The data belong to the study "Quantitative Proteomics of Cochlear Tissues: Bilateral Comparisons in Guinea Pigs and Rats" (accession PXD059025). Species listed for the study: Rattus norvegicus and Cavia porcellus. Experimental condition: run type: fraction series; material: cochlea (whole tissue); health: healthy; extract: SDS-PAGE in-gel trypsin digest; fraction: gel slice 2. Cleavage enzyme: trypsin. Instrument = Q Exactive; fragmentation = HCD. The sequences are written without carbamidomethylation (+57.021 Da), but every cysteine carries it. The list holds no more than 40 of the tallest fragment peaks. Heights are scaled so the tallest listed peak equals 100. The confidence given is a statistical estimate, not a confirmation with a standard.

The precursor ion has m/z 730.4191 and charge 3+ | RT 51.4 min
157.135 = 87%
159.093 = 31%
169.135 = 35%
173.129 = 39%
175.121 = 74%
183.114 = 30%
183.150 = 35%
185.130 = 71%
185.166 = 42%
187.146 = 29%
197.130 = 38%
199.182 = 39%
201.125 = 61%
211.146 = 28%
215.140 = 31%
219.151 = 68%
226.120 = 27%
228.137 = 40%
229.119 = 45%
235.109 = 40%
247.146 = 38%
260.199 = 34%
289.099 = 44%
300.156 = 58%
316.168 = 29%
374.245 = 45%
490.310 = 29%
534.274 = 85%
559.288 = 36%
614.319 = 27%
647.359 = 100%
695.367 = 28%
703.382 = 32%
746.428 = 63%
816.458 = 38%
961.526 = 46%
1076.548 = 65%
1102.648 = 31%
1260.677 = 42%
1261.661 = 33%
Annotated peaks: 374.245 [y4]; 534.274 [y5 +C]; 647.359 [y6 +L]; 746.428 [y7 +V]; 961.526 [y9 +SQ]; 1076.548 [y10 +D]; 1260.677 [y12 +AI]; 247.146 [b2 +VF]; 703.382 [b7]; 316.168 [b3-H2O]; 219.151 [a2]; 228.137 [internal-GAV]; 289.099 [internal-CGA]; 300.156 [internal-AID]
ID: VFSLAANLIAIDSQVLCGAVK 0.99
Mods: only the fixed ones; Elemental formula: C98H165N25O29S; Precursor error: +19.6 ppm; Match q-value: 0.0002; Protein's organism: Rattus norvegicus; Order not fixed by the main ion series: V1-F2, S3-N7, A10-I11, S13-Q14, G18-K21